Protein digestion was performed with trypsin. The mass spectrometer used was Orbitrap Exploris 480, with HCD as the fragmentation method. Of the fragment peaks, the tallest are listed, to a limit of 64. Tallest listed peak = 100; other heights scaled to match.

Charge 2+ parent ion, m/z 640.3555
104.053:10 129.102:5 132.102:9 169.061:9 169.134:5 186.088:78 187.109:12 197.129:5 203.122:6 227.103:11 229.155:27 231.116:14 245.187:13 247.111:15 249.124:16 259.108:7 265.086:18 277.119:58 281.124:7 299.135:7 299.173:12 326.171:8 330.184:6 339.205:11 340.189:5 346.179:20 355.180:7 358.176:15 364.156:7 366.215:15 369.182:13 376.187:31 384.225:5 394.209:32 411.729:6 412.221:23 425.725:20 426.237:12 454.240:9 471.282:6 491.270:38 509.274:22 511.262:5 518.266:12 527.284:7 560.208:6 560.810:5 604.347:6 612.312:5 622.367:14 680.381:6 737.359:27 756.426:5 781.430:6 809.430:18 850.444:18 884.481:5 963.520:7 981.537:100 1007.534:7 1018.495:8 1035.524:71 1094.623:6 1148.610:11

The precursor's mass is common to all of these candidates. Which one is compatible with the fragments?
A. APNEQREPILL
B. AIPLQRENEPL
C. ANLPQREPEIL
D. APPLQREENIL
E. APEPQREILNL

Candidate C. b and y ions matched: 5 for A, 3 for B, 15 for C, 5 for D and 2 for E.

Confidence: secure
Labelled peaks: 132.102 -> y1 | 169.061 -> b2-NH3 | 186.088 -> b2 | 227.103 -> internal-EP | 245.187 -> y2 | 299.173 -> b3 | 339.205 -> internal-LPQ | 340.189 -> internal-PEI | 471.282 -> y4 | 491.270 -> y8++ | 511.262 -> internal-PQRE | 518.266 -> b9++ | 680.381 -> b6 | 737.359 -> internal-PQREPE | 756.426 -> y6 | 781.430 -> a7 | 809.430 -> b7 | 884.481 -> y7 | 963.520 -> y8-H2O | 981.537 -> y8 | 1007.534 -> a9 | 1018.495 -> b9-NH3 | 1035.524 -> b9 | 1094.623 -> y9 | 1148.610 -> b10